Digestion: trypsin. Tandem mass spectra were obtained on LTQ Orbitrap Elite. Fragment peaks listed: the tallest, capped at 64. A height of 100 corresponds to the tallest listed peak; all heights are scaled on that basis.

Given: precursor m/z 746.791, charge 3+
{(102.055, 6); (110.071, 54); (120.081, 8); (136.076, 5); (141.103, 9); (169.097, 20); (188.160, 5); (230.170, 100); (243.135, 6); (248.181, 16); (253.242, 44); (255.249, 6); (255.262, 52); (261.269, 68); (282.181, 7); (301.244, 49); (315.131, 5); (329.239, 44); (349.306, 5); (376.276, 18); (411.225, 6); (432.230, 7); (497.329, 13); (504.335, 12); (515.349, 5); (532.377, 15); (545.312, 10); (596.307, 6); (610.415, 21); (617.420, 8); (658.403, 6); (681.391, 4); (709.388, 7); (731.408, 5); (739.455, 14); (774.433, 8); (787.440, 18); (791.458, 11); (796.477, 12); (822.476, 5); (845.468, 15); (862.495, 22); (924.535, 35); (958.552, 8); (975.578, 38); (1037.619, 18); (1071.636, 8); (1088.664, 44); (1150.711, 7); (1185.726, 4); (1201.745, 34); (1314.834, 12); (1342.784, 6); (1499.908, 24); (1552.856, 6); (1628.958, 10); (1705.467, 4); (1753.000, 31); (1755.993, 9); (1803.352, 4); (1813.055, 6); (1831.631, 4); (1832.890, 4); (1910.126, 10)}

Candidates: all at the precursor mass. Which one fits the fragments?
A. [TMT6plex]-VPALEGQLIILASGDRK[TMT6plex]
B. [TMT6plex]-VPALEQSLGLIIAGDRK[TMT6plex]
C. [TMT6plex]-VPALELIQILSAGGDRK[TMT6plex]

Candidate A.

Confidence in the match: 99%
Ion assignments: whole tag = 230.170, a1 = 301.244, b1 = 329.239, y8 = 1088.664, y7 = 975.578, b7 = 924.535, y9 = 1201.745, y12 = 1499.908, y6 = 862.495, b4 = 610.415, PA internal = 169.097, y1 = 376.276, b8 = 1037.619, y6-NH3 = 845.468, y2 = 532.377, b5 = 739.455, b3 = 497.329, b6 = 796.477, y10 = 1314.834, y5 = 791.458, y13 = 1628.958, y16 = 1910.126, PA-CO internal = 141.103, y7-NH3 = 958.552, y5-NH3 = 774.433, y8-NH3 = 1071.636, PAL internal = 282.181, b9 = 1150.711, LE internal = 243.135, PALEGQ internal = 596.307, immonium E = 102.055, PALE internal = 411.225, y2-NH3 = 515.349, EGQ internal = 315.131